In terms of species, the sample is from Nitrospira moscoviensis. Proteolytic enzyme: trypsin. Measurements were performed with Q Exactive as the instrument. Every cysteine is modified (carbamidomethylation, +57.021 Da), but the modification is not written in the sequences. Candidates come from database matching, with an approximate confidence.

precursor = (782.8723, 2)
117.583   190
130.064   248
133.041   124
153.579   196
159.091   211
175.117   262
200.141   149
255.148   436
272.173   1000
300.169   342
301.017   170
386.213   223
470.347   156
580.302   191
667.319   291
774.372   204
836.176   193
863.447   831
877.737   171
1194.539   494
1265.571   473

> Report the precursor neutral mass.
First m/z − 1.00728, then × 2: 1563.730 Da.

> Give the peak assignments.
133.041 = immonium C(cam), 159.091 = immonium W, 175.117 = y1, 255.148 = y2-NH3, 272.173 = y2, 300.169 = b2, 386.213 = y3, 580.302 = y5, 667.319 = y6, 774.372 = prec-NH3++, 863.447 = y8, 1194.539 = y12, 1265.571 = y13

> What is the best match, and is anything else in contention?
1. WLAGGGCPVSGHNPR, very high

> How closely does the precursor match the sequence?
Error -4.1 ppm vs. calculated m/z 782.8755.